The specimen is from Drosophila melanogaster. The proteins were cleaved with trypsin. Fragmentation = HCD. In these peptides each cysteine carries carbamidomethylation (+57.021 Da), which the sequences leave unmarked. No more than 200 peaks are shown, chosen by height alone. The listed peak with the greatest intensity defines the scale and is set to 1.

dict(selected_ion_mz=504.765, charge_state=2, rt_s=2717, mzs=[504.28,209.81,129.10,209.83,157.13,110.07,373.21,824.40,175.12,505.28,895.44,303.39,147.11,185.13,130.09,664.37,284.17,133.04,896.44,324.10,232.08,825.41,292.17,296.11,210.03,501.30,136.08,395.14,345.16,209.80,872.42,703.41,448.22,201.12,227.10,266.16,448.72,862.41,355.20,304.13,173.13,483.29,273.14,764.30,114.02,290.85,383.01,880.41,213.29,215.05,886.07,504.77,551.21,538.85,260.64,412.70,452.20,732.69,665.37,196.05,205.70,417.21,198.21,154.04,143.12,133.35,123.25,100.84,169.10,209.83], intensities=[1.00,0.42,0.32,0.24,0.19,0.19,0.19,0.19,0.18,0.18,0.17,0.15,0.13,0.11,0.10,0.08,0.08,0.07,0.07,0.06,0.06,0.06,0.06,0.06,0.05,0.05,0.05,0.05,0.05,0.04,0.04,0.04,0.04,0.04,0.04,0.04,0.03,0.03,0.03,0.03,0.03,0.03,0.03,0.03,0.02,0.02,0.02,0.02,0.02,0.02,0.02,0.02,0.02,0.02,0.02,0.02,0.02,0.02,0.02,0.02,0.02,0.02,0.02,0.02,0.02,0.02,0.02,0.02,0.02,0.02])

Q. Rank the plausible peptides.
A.
* IACYKPEK	high

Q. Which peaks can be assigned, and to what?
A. y1 at 147.11 | y3 at 373.21 | y4 at 501.30 | y5 at 664.37 | y6 at 824.40 | y6²⁺ at 412.70 | y7 at 895.44 | y7²⁺ at 448.22 | b2 at 185.13 | b3 at 345.16 | y1-H2O at 129.10 | y1-NH3 at 130.09 | y3-H2O at 355.20 | y4-H2O at 483.29 | a2 at 157.13 | prec²⁺ at 504.77 | internal-ACY at 395.14 | internal-CYK at 452.20 | C(cam) immonium at 133.04 | Y immonium at 136.08 | y7²⁺ M+1 at 448.72 | y5 M+1 at 665.37 | y6 M+1 at 825.41 | y7 M+1 at 896.44

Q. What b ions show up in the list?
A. b2 and b3.

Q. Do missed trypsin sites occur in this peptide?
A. It has none.